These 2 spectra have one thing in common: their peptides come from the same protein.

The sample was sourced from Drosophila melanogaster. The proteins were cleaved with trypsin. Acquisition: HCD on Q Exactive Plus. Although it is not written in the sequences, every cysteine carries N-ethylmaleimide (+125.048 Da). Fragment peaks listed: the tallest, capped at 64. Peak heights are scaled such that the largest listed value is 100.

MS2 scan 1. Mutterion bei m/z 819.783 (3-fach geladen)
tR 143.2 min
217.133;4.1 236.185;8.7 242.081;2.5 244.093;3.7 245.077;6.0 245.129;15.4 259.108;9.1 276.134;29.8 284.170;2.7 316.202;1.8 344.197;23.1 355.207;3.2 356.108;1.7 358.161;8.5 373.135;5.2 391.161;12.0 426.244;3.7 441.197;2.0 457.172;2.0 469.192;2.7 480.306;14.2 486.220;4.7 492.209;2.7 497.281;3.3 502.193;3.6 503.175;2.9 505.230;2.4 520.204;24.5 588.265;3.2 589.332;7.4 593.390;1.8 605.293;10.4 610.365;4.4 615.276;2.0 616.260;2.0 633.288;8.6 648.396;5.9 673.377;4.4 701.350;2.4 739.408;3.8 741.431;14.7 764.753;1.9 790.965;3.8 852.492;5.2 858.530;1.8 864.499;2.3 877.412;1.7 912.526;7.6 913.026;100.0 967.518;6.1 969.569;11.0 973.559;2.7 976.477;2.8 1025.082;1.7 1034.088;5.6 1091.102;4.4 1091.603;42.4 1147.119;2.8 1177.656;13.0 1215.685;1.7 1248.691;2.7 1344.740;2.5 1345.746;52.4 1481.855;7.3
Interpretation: FQDEIPFVK[Label:13C(6)15N(2)]PAPIDLELAAAEK[Label:13C(6)15N(2)]
Match probability: 99%
Assignments:
217.133;4.1(internal PF-28) 236.185;8.7(internal VK[Label:13C(6)15N(2)]) 242.081;2.5(none) 244.093;3.7(internal QD) 245.077;6.0(internal DE) 245.129;15.4(internal PF) 259.108;9.1(b2-17) 276.134;29.8(b2) 284.170;2.7(y2) 316.202;1.8(none) 344.197;23.1(internal PFV) 355.207;3.2(y3) 356.108;1.7(none) 358.161;8.5(internal DEI) 373.135;5.2(internal QDE) 391.161;12.0(b3) 426.244;3.7(y4) 441.197;2.0(none) 457.172;2.0(none) 469.192;2.7(none) 480.306;14.2(internal PFVK[Label:13C(6)15N(2)]) 486.220;4.7(internal QDEI) 492.209;2.7(a4) 497.281;3.3(y5) 502.193;3.6(b4-18) 503.175;2.9(b4-17) 505.230;2.4(none) 520.204;24.5(b4) 588.265;3.2(none) 589.332;7.4(y11(2+)) 593.390;1.8(none) 605.293;10.4(a5) 610.365;4.4(y6) 615.276;2.0(b5-18) 616.260;2.0(b5-17) 633.288;8.6(b5) 648.396;5.9(internal PFVK[Label:13C(6)15N(2)]PA) 673.377;4.4(y13(2+)) 701.350;2.4(none) 739.408;3.8(y7) 741.431;14.7(y14(2+)) 764.753;1.9(none) 790.965;3.8(y15(2+)) 852.492;5.2(y8) 858.530;1.8(none) 864.499;2.3(y16(2+)) 877.412;1.7(b7) 912.526;7.6(none) 913.026;100.0(y17(2+)) 967.518;6.1(y9) 969.569;11.0(y18(2+)) 973.559;2.7(none) 976.477;2.8(b8) 1025.082;1.7(y19-18(2+)) 1034.088;5.6(y19(2+)) 1091.102;4.4(none) 1091.603;42.4(y20(2+)) 1147.119;2.8(y21-17(2+)) 1177.656;13.0(y11) 1215.685;1.7(none) 1248.691;2.7(y12) 1344.740;2.5(none) 1345.746;52.4(y13) 1481.855;7.3(y14)

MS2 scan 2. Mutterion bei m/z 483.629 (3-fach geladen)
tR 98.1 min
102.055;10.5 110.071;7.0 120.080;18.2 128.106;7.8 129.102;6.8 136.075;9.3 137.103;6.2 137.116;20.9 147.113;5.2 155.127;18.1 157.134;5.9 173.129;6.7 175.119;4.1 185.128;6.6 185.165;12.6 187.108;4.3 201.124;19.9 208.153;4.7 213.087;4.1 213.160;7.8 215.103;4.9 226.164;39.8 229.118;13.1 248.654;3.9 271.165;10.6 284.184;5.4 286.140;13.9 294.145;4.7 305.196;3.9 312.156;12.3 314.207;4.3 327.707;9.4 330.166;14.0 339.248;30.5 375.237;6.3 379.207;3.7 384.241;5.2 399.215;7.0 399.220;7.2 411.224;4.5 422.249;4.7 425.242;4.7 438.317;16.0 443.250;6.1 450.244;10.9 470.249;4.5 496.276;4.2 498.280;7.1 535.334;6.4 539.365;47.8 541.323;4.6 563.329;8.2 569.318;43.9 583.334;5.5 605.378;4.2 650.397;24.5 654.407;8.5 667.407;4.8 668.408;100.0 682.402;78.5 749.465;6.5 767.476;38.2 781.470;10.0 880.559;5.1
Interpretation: FK[Label:13C(6)15N(2)]DVALVETVIAK[Label:13C(6)15N(2)]
Match probability: 99%
Assignments:
102.055;10.5(immonium E) 110.071;7.0(none) 120.080;18.2(immonium F) 128.106;7.8(none) 129.102;6.8(none) 136.075;9.3(none) 137.103;6.2(none) 137.116;20.9(y1-18) 147.113;5.2(none) 155.127;18.1(y1) 157.134;5.9(internal AL-28) 173.129;6.7(internal TV-28) 175.119;4.1(none) 185.128;6.6(internal AL) 185.165;12.6(internal LV-28) 187.108;4.3(internal DV-28) 201.124;19.9(internal TV) 208.153;4.7(y2-18) 213.087;4.1(none) 213.160;7.8(internal LV) 215.103;4.9(internal DV) 226.164;39.8(y2) 229.118;13.1(internal VE) 248.654;3.9(none) 271.165;10.6(none) 284.184;5.4(b2) 286.140;13.9(internal DVA) 294.145;4.7(none) 305.196;3.9(none) 312.156;12.3(internal VET-18) 314.207;4.3(internal TVI) 327.707;9.4(none) 330.166;14.0(internal VET) 339.248;30.5(y3) 375.237;6.3(y7-18(2+)) 379.207;3.7(none) 384.241;5.2(y7(2+)) 399.215;7.0(b3) 399.220;7.2(none) 411.224;4.5(none) 422.249;4.7(internal K[Label:13C(6)15N(2)]DVA) 425.242;4.7(none) 438.317;16.0(y4) 443.250;6.1(internal LVET) 450.244;10.9(none) 470.249;4.5(none) 496.276;4.2(none) 498.280;7.1(b4) 535.334;6.4(none) 539.365;47.8(y5) 541.323;4.6(a5) 563.329;8.2(none) 569.318;43.9(b5) 583.334;5.5(none) 605.378;4.2(none) 650.397;24.5(y6-18) 654.407;8.5(a6) 667.407;4.8(none) 668.408;100.0(y6) 682.402;78.5(b6) 749.465;6.5(y7-18) 767.476;38.2(y7) 781.470;10.0(b7) 880.559;5.1(y8)

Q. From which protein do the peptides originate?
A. serine--tRNA ligase (SerRS, Q9VQL1).

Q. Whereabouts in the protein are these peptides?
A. FKDVALVETVIAK (27-39), FQDEIPFVKPAPIDLELAAAEK (465-486).

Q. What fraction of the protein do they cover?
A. Of 501 residues, they cover 35 (7%).